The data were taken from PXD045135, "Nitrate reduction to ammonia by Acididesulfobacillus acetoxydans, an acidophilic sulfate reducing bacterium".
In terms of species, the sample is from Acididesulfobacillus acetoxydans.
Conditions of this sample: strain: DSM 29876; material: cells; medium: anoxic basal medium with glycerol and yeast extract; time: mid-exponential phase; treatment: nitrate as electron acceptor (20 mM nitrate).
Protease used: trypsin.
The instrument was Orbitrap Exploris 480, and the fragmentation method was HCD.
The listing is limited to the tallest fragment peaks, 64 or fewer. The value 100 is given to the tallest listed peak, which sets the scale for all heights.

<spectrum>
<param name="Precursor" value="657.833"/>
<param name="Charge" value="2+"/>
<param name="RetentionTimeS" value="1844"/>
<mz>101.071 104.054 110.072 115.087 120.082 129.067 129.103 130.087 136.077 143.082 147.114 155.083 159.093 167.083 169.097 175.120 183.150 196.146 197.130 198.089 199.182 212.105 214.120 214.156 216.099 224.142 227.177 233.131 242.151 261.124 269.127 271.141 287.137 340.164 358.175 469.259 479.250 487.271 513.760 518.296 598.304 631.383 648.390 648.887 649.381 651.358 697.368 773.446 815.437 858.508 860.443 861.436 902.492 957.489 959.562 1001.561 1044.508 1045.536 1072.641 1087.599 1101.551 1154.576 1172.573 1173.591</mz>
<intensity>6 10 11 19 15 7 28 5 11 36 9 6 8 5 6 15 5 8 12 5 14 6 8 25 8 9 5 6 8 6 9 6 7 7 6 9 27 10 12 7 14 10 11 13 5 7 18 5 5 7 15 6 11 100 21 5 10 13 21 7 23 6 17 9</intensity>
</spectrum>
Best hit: AAAGSP(+15.99)FVEFFR (0.65); else none of these (0.35)
Fragment assignments:
y1	175.120
y3	469.259
y4	598.304
y5	697.368
y7	957.489
y7^2	479.250
y8	1044.508
y9	1101.551
y10	1172.573
b2	143.082
b3	214.120
b4	271.141
b5	358.175
y8-H2O^2	513.760
y10-H2O	1154.576
b5-H2O	340.164
a2	115.087
internal AG-CO	101.071
internal AG	129.067
internal AGS-H2O	198.089
internal AGS	216.099
internal P(+15.99)F-CO	233.131
internal P(+15.99)F	261.124
internal AAGS	287.137
immonium F	120.082